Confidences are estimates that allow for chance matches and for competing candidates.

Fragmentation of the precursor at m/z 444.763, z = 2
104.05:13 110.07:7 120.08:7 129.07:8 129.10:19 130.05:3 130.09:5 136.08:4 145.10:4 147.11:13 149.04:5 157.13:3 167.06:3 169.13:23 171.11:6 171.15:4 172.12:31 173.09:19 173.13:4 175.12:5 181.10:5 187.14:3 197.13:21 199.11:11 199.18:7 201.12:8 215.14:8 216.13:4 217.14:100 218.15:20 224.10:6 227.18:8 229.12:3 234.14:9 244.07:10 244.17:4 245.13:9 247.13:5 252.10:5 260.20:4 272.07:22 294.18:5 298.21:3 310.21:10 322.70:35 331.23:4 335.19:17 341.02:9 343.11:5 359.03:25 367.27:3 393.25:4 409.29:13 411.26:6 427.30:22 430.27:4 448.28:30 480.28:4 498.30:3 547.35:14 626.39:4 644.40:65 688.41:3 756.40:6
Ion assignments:
* 104.05 = M immonium
* 129.10 = y1-H2O
* 130.09 = y1-NH3
* 147.11 = y1
* 169.13 = int(PV-CO)
* 187.14 = int(LT-CO)
* 197.13 = int(PV)
* 215.14 = int(LT)
* 216.13 = y2-H2O
* 217.14 = a2
* 234.14 = y2
* 245.13 = b2
* 310.21 = int(IPV)
* 322.70 = y6(2+)
* 335.19 = y3
* 411.26 = int(PVLT)
* 430.27 = y4-H2O
* 448.28 = y4
* 498.30 = int(PVLTS)
* 547.35 = y5
* 626.39 = y6-H2O
* 644.40 = y6
Assignment: MIPVLTSK
Est. probability: 99%
PTMs: none; Formula: C40H73N9O11S; Monoisotopic mass: 887.5150 Da; Cleavages seen: 6 of 7; Protein: Calcium-transporting ATPase type 2C member 1 (ATP2C1, P98194); Species: Homo sapiens; Observed mass: 887.511 Da; Order taken from the database: M1-I2

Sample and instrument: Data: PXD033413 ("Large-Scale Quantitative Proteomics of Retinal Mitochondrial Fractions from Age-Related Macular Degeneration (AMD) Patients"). organism=Homo sapiens. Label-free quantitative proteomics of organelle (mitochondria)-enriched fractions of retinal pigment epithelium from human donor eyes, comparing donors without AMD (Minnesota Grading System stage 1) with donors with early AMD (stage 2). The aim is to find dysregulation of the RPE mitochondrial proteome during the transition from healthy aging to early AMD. The sample: material: retinal pigment epithelium, organelle-enriched fraction; clinical group: early AMD (Minnesota Grading System stage 2). The digest was prepared with trypsin. Measured on Orbitrap Fusion Lumos.